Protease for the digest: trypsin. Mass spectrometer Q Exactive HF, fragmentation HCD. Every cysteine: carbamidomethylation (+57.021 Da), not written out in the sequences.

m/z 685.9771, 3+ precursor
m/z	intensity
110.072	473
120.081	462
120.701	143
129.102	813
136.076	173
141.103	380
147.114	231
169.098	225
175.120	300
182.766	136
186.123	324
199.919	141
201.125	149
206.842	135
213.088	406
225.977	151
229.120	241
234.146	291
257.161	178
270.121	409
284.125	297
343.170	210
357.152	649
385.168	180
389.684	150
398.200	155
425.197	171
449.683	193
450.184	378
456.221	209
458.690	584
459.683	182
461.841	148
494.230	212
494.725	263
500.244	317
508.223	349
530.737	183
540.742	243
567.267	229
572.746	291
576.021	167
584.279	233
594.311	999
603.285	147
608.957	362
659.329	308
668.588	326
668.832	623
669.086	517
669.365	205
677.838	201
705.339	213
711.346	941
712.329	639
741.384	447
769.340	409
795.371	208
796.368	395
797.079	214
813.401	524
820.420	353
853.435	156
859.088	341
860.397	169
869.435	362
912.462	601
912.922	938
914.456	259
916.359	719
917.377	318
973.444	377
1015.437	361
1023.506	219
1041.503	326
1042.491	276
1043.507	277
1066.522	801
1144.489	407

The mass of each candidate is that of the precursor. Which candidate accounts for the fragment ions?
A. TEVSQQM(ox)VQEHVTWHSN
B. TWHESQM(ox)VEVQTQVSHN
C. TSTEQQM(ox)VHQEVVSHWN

B, which is TWHESQM(ox)VEVQTQVSHN. Looking at matched b and y ions, we get 1 for A, 17 for B and 0 for C.

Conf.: 99%
Peaks accounted for: 110.072: imm H; 270.121: y2; 284.125: y5-NH3^2; 343.170: y6^2; 357.152: y3; 385.168: b6^2; 398.200: y7-H2O^2; 425.197: b3; 449.683: b7-H2O^2; 456.221: y4; 458.690: b7^2; 508.223: b8^2; 567.267: y5-NH3; 572.746: b9^2; 584.279: y5; 769.340: b6; 795.371: y7-H2O; 796.368: y7-NH3; 813.401: y7; 912.462: y8; 916.359: b7; 1015.437: b8; 1023.506: y9-H2O; 1041.503: y9; 1144.489: b9